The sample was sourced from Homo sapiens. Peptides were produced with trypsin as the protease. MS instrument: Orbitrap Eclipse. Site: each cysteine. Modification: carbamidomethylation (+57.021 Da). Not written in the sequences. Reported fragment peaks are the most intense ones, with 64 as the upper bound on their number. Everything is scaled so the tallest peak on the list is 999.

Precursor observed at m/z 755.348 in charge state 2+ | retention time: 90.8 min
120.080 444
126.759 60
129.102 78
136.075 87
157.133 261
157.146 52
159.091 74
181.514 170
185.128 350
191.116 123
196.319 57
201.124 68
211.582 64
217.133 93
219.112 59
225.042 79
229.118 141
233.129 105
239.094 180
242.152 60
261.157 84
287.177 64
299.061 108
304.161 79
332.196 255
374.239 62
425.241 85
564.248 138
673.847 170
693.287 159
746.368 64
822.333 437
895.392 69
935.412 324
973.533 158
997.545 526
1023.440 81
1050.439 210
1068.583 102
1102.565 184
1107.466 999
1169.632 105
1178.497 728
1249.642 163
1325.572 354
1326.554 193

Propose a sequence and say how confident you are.
ALFAGDIEEMEER
How sure: high

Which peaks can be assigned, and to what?
120.080 (Imm-F); 157.133 (a2); 185.128 (b2); 191.116 (internal FA-CO); 201.124 (internal DI-CO); 219.112 (internal FA); 229.118 (internal DI); 304.161 (y2); 332.196 (b3); 564.248 (y4); 693.287 (y5); 822.333 (y6); 935.412 (y7); 1050.439 (y8); 1107.466 (y9); 1178.497 (y10); 1325.572 (y11)
Probably co-isolated: YPFESAEAQLLNK (2+, m/z 755.38): 261.157 (y2); 374.239 (y3); 973.533 (y9); 1023.440 (b9); 1249.642 (y11)